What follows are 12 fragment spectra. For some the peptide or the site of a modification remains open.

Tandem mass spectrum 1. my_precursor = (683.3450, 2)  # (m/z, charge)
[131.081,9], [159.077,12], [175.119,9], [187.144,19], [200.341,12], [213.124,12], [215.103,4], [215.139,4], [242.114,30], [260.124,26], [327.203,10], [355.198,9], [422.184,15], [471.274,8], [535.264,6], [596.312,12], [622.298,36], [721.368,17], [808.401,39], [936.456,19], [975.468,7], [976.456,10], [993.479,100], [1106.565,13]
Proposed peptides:
* SATIGQSVSISC[+57.0215]R (almost certain)
Ions assigned: a2 (131.081), b2 (159.077), y1 (175.119), int(TI-CO) (187.144), int(TI) (215.139), b3-H2O (242.114), b3 (260.124), b4-H2O (355.198), y3 (422.184), y4 (535.264), y5 (622.298), y6 (721.368), y7 (808.401), y8 (936.456), y9-H2O (975.468), y9-NH3 (976.456), y9 (993.479), y10 (1106.565)

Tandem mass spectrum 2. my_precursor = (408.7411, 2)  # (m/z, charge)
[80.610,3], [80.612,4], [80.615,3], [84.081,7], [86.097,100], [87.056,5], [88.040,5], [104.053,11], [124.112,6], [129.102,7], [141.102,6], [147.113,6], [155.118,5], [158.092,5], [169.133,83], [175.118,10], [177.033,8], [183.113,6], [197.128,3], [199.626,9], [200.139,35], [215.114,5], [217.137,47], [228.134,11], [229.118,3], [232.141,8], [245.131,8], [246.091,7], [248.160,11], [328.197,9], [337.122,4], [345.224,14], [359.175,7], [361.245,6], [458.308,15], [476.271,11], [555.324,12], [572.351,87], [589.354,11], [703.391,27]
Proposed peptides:
* LMNLLGR (almost certain)
Ions assigned: immonium L/I (86.097), immonium N (87.056), immonium M (104.053), y1-NH3 (158.092), y1 (175.118), int(NL-CO) (200.139), y2-NH3 (215.114), a2 (217.137), int(NL) (228.134), y2 (232.141), b2 (245.131), int(MN) (246.091), y3-NH3 (328.197), y3 (345.224), b3 (359.175), y4 (458.308), y5-NH3 (555.324), y5 (572.351), y6 (703.391)

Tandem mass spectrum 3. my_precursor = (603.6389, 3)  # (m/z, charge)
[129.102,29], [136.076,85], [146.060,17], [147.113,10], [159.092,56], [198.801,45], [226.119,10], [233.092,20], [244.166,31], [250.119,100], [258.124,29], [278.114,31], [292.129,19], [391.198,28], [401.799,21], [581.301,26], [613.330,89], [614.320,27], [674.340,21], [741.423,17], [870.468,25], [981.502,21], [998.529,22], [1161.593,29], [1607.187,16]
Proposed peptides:
* NYLAWYQQ[+0.9840]KPGQSPK (almost certain)
Ions assigned: y1-H2O (129.102), immonium Y (136.076), y1 (147.113), immonium W (159.092), y2 (244.166), a2 (250.119), int(AW) (258.124), b2 (278.114), int(YQ) (292.129), b3 (391.198), y10²⁺ (581.301), y6 (613.330), y11²⁺ (674.340), y7 (741.423), y8 (870.468), y9-NH3 (981.502), y9 (998.529), y10 (1161.593)

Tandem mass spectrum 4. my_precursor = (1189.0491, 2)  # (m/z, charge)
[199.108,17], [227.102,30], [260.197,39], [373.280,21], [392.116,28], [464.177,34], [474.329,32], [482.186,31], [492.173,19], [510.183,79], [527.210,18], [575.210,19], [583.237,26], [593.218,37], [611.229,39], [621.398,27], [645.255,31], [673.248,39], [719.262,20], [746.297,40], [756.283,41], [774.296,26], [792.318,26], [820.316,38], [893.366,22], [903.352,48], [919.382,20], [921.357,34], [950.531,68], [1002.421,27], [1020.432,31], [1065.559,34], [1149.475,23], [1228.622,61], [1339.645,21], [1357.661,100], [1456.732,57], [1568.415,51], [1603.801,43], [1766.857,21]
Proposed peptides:
* TPED[-18.0106]GEYFVEYDGGNTFTILK (more likely than not)
* TPE[-18.0106]DGEYFVEYDGGNTFTILK (less likely)
These differ only in where the modification sits.
Ions assigned (top candidate): b2 (199.108), int(PE) (227.102), y2 (260.197), y3 (373.280), b5-H2O (464.177), y4 (474.329), b5 (482.186), int(PED[-18.0106]GE) (510.183), a6 (583.237), b6-H2O (593.218), b6 (611.229), y5 (621.398), int(PED[-18.0106]GEY) (673.248), a7 (746.297), b7-H2O (756.283), b7 (774.296), a8 (893.366), b8-H2O (903.352), b8 (921.357), y9 (950.531), b9-H2O (1002.421), b9 (1020.432), y10 (1065.559), b10 (1149.475), y11 (1228.622), y12-H2O (1339.645), y12 (1357.661), y13 (1456.732), y14 (1603.801), y15 (1766.857)

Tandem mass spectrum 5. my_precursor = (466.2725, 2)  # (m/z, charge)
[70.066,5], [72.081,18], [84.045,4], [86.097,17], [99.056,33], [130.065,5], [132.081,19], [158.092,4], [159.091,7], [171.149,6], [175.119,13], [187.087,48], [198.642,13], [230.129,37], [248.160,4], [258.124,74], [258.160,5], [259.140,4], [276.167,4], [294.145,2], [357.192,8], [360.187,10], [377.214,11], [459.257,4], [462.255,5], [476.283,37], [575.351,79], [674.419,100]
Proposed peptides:
* AWVVVTTR (almost certain)
Ions assigned: immonium V (72.081), y1-NH3 (158.092), immonium W (159.091), y1 (175.119), a2 (230.129), b2 (258.124), y2-NH3 (259.140), y2 (276.167), b3 (357.192), y3-NH3 (360.187), y3 (377.214), y4-NH3 (459.257), y4 (476.283), y5 (575.351), y6 (674.419)

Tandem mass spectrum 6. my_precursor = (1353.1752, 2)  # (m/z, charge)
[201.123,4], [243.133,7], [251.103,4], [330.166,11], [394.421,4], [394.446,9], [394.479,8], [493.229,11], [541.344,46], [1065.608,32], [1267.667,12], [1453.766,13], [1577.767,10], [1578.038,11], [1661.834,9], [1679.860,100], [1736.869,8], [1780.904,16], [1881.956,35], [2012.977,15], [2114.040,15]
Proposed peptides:
* YSLEVTMTTPESVSDFYTLPVGIR (highly likely)
Ions assigned: int(SL) (201.123), int(LE) (243.133), b2 (251.103), int(SLE) (330.166), b4 (493.229), y5 (541.344), y9 (1065.608), y11 (1267.667), y13 (1453.766), y15 (1679.860), y16 (1780.904), y17 (1881.956), y19 (2114.040)

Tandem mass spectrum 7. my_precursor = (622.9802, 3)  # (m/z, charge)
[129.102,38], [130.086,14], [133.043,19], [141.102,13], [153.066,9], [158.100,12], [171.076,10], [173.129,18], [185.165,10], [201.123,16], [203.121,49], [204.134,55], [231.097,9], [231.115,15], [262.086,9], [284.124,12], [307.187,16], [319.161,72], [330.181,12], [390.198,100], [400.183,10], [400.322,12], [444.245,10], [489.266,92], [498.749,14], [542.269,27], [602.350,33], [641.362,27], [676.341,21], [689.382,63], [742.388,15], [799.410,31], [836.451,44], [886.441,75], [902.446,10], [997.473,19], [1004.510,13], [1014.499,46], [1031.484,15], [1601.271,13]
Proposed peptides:
* IKENGVC[+57.0215]TEFSLVAD[+57.0215]K (more likely than not)
Ions assigned: y1-H2O (129.102), y1-NH3 (130.086), immonium C(cam) (133.043), int(SL-CO) (173.129), int(SL) (201.123), int(TE) (231.097), int(C[+57.0215]T) (262.086), y2 (319.161), y3 (390.198), int(ENGV) (400.183), y4 (489.266), y5 (602.350), b6 (641.362), y6 (689.382), y7 (836.451), b8 (902.446), b9 (1031.484)

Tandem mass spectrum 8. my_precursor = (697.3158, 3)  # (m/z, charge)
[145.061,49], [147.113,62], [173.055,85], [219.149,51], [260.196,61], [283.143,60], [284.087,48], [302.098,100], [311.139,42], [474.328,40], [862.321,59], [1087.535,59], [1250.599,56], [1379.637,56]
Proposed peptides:
* DGEYFVEYDGGNTFTILK + a sodium ion in place of a proton (+21.982 Da) (site open) (about even)
Ions assigned: a2 (145.061), y1 (147.113), b2 (173.055), y2 (260.196), int(YF-CO) (283.143), b3-H2O (284.087), b3 (302.098), int(YF) (311.139), y4 (474.328), y10 (1087.535), y11 (1250.599), y12 (1379.637)

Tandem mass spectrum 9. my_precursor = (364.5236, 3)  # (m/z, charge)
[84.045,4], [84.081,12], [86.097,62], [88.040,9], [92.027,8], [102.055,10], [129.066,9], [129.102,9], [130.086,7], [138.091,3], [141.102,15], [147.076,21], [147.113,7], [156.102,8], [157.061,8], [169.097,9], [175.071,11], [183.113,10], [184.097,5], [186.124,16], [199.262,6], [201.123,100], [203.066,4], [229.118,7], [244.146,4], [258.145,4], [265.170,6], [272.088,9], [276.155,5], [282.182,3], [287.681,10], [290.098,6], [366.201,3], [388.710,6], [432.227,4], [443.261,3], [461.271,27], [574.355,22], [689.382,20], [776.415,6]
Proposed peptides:
* DLSSDIK[+57.0215]EK (more likely than not)
Ions assigned: immonium E-H2O (84.045), immonium K-NH3 (84.081), immonium L/I (86.097), a1 (88.040), immonium E (102.055), y1-H2O (129.102), y1-NH3 (130.086), int(SS-CO) (147.076), y1 (147.113), int(SS-H2O) (157.061), int(SS) (175.071), a2 (201.123), int(SD) (203.066), b2 (229.118), y2-H2O (258.145), int(SSD-H2O) (272.088), y2 (276.155), y4²⁺ (287.681), int(SSD) (290.098), y6²⁺ (388.710), y7²⁺ (432.227), y3-H2O (443.261), y3 (461.271), y4 (574.355), y5 (689.382), y6 (776.415)

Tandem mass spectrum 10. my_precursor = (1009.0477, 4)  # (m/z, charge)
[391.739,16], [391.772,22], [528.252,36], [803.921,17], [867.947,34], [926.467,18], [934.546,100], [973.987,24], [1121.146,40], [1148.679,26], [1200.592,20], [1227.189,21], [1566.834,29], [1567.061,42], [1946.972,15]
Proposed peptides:
* RQQDPSTLPHYLGLQPDPNGGQIGVTITIPLNLQPPR picked at isotope +2 (about even)
Ions assigned: b4 (528.252), b14²⁺ (803.921), b15²⁺ (867.947), b8 (926.467), y8 (934.546), b17²⁺ (973.987), y10 (1148.679), b22²⁺ (1200.592), b17 (1946.972)

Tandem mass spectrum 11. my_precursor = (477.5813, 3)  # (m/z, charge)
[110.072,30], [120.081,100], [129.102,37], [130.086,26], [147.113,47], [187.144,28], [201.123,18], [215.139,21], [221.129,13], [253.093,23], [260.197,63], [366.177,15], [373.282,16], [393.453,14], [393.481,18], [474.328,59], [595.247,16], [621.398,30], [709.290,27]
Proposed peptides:
* VEHDGGNTFTILK (almost certain)
Ions assigned: immonium H (110.072), immonium F (120.081), y1-H2O (129.102), y1-NH3 (130.086), y1 (147.113), y3²⁺ (187.144), a2 (201.123), int(TI) (215.139), int(HD) (253.093), y2 (260.197), b3 (366.177), y3 (373.282), y4 (474.328), b6 (595.247), y5 (621.398), b7 (709.290)

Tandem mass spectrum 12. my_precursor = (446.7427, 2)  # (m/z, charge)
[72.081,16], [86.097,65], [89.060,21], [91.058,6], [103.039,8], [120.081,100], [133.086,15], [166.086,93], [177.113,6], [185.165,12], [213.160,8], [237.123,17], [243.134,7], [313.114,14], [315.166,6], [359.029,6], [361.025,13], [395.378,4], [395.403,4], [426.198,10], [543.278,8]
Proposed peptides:
* VLENSLAF (almost certain)
Ions assigned: immonium V (72.081), immonium L/I (86.097), immonium F (120.081), y1 (166.086), a2 (185.165), b2 (213.160), y2 (237.123), int(LE) (243.134), int(NSL) (315.166), b5 (543.278)

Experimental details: Source organism: Rattus norvegicus. The study defines the protein composition of scent marks deposited by female rats and compares it with voided urine and clitoral gland extracts to identify the tissue origin of scent proteins. Samples come from Brown Norway and Wistar Han laboratory females and from wild-caught females, and were analysed by label-free quantitative proteomics. Cleavage enzyme: trypsin.